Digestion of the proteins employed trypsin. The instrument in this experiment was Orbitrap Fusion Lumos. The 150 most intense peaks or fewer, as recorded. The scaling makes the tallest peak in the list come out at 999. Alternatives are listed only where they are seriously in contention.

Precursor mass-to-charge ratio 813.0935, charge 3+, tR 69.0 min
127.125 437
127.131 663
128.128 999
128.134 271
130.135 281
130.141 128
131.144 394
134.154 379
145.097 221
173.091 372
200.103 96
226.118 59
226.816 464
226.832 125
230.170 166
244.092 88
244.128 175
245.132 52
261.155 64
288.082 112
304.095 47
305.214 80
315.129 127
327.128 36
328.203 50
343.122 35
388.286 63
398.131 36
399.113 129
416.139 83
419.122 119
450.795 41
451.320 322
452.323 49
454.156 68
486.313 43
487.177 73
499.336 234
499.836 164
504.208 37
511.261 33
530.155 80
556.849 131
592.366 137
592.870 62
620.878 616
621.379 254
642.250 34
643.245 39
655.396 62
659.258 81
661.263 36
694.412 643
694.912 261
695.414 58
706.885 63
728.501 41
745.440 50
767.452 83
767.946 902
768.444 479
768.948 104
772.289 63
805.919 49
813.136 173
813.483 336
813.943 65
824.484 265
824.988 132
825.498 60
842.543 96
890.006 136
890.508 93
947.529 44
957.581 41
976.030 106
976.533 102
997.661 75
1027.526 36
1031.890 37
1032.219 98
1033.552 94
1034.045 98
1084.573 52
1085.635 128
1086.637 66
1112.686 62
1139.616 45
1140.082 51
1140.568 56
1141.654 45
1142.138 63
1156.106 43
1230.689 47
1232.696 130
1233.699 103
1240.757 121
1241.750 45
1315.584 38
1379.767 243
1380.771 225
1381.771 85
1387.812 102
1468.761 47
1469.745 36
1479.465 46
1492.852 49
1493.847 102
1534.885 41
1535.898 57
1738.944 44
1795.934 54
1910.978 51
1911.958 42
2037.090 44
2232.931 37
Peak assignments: 451.320 y_1 +K[+304.2071] | 997.661 y_3 +NK[+304.2071] | 499.336 y_3(2+) | 1112.686 y_4 +D | 556.849 y_4(2+) | 592.366 y_5(2+) +A | 1240.757 y_6 +G | 620.878 y_6(2+) | 1387.812 y_7 +F | 694.412 y_7(2+) | 1534.885 y_8 +F | 767.946 y_8(2+) | 824.484 y_9(2+) +I | 890.006 y_10(2+) +M | 947.529 y_11(2+) +D | 976.030 y_12(2+) +G | 1033.552 y_13(2+) +D | 173.091 b_2 +TA | 244.128 b_3 +A | 659.258 b_7 | 226.118 b_3-H2O | 772.289 b_8-H2O | 145.097 a_2 | 200.103 AQ internal | 244.092 QD internal | 245.132 MI internal | 288.082 DGD internal | 304.095 GDM internal | 315.129 AQD internal | 416.139 QDGD internal | 419.122 DGDM internal | 305.214 whole tag | 127.125 tag reporter | 127.131 tag reporter | 128.128 tag reporter | 128.134 tag reporter | 130.135 tag reporter | 130.141 tag reporter | 131.144 tag reporter | 134.154 tag reporter | 452.323 y_1+i | 499.836 y_3(2+)+i | 592.870 y_5(2+)+i | 621.379 y_6(2+)+i | 694.912 y_7(2+)+i | 695.414 y_7(2+)+2i | 768.444 y_8(2+)+i | 768.948 y_8(2+)+2i | 824.988 y_9(2+)+i | 890.508 y_10(2+)+i | 976.533 y_12(2+)+i | 1034.045 y_13(2+)+i | 1241.750 y_6+i | 1535.898 y_8+i
Candidate sequences:
1. TAAQDGDMIFFGADNK[+304.2071]K[+304.2071] (firm)
PTMs: a TMTpro tag on K16 and a TMTpro tag on K17 | Formula: C95[13C]14H171N23[15N]4O33S | Matched intensity: 70% | Bonds covered: 14 of 16 | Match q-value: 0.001 | Precursor neutral mass: 2436.259 Da | Stretches of unproven order: T1-A2, N15-K16